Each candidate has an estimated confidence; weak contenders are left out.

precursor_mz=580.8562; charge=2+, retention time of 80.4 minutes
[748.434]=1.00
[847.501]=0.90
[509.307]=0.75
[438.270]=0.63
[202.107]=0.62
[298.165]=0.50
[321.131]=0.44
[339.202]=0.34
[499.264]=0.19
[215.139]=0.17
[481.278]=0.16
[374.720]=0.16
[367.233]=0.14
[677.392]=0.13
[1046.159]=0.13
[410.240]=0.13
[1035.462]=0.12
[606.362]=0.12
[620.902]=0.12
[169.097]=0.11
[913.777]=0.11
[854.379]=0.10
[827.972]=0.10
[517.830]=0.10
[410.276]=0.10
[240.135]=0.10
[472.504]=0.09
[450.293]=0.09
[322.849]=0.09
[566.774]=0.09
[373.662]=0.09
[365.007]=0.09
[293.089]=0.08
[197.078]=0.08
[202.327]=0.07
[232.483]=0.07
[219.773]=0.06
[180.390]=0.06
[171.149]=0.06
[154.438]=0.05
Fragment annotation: 215.139 [y(2)], 169.097 [b(2)], 367.233 [b(4)], 438.270 [b(5)], 509.307 [b(6)], 606.362 [b(7)], 677.392 [b(8)], 748.434 [b(9)], 847.501 [b(10)], 410.276 [a(5)], 240.135 [int(AAP)], 339.202 [int(VAAP)]
Sequence: APVVAAPAAVVVP, probability 0.99
PTMs: none | Theoretical neutral mass: 1159.6965 Da | Precursor error: +1.2 ppm | Matched intensity: 53% | Bonds covered: 9 of 12 | Protein: Antenna complex alpha/beta subunit domain-containing protein (THSYN_31120, A0A2K8UJJ5) | Position in protein: 100-112 | Measured neutral mass: 1159.698 Da | Termini: one end was not made by the enzyme | Residues the ladder does not order: A1-P2, V12-P13

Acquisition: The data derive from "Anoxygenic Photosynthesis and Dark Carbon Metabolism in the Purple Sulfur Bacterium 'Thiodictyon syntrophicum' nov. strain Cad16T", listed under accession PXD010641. The sample derives from Candidatus Thiodictyon syntrophicum str. Cad16. The proteins were cleaved with trypsin. How were the spectra acquired? On Q Exactive, using HCD.